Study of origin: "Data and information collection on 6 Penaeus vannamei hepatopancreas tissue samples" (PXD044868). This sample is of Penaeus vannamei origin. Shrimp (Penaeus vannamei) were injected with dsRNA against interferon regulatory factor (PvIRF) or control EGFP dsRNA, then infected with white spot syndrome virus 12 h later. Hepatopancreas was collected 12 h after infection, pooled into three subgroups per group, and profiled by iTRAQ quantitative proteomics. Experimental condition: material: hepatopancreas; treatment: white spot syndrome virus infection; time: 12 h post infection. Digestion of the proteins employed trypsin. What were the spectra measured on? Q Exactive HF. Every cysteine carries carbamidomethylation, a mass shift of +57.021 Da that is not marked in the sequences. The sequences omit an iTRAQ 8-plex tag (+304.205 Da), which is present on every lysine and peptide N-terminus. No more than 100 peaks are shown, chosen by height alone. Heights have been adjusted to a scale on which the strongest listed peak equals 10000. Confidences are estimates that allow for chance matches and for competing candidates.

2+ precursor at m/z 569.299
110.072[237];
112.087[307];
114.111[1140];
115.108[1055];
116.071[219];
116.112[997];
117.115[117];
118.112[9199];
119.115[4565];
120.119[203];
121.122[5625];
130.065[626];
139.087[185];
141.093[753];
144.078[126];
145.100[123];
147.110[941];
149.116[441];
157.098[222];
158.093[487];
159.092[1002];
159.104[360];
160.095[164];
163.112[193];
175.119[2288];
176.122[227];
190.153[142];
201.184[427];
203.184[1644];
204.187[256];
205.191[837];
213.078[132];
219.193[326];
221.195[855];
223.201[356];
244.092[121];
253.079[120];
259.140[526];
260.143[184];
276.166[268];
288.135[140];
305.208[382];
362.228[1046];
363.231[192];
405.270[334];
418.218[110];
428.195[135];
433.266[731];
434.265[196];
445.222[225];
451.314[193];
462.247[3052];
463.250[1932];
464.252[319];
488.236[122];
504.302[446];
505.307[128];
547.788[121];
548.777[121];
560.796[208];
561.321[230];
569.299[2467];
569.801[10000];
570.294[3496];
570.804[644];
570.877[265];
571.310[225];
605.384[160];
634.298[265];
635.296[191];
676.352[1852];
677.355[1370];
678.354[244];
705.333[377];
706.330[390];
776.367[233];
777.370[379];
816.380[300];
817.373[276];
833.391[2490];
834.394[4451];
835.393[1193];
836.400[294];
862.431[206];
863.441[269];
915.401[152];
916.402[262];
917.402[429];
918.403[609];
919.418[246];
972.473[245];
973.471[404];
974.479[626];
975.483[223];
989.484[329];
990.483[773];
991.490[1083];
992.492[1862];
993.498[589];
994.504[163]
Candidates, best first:
1) GAAGDWTR 0.99
Molecular formula: C42[13C]7H76N15[15N]O15 | Theoretical neutral mass: 1136.5881 Da | Intensity explained: 51%
Assigned peaks:
immonium R-NH3: 112.087
reporter: 114.111
reporter: 115.108
reporter: 116.112
reporter: 117.115
reporter: 118.112
reporter: 119.115
reporter: 120.119
reporter: 121.122
y1-NH3+: 158.093
immonium W: 159.092
immonium W isotope: 160.095
y1+: 175.119
y1+ isotope: 176.122
int. AGD: 244.092
y2-NH3+: 259.140
y2-NH3+ isotope: 260.143
y2+: 276.166
b1+: 362.228
b1+ isotope: 363.231
a2+: 405.270
b2+: 433.266
b2+ isotope: 434.265
y3-NH3+: 445.222
y3+: 462.247
y3+ isotope: 463.250
y3+ 2nd isotope: 464.252
b3+: 504.302
b3+ isotope: 505.307
precursor-NH3++: 560.796
b4+: 561.321
precursor++: 569.299
y5+: 634.298
y5+ isotope: 635.296
b5+: 676.352
b5+ isotope: 677.355
b5+ 2nd isotope: 678.354
y6+: 705.333
y7+: 776.367
b6+: 862.431